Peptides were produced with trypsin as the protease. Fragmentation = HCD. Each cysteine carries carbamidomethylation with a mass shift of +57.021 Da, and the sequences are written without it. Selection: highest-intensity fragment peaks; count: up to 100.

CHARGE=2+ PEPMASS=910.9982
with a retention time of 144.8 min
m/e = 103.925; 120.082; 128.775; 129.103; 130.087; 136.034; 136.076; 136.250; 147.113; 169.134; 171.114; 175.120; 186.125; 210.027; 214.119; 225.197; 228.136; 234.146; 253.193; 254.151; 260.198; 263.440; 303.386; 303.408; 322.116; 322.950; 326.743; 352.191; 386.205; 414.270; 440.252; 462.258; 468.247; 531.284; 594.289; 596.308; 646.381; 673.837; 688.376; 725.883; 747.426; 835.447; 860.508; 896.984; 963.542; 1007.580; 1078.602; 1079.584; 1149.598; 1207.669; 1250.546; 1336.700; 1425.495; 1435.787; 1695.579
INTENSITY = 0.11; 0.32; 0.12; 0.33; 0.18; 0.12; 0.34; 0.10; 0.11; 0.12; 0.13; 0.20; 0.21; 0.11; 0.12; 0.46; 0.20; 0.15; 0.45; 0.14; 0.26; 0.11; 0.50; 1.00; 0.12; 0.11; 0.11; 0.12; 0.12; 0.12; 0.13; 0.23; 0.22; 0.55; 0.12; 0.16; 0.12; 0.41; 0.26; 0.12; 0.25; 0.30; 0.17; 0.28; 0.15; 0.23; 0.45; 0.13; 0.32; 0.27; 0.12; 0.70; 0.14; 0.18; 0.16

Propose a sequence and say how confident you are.
ASINVEEAFLTLASDIK
Assignment confidence: fairly high

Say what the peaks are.
147.113 y1 +K, 260.198 y2 +I, 462.258 y4 +SD, 646.381 y6 +LA, 747.426 y7 +T, 860.508 y8 +L, 1007.580 y9 +F, 1078.602 y10 +A, 1207.669 y11 +E, 1336.700 y12 +E, 1435.787 y13 +V, 386.205 b4, 129.103 y1-H2O, 130.087 y1-NH3, 254.151 b3-H2O, 468.247 b5-NH3, 596.308 b6-H2O, 120.082 imm. F

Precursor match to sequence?
Taking 910.9856 as the calculated m/z, the error equals +13.8 ppm.

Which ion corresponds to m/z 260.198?
m/z 260.198 is y2: the last 2 residues (IK), charge 1+.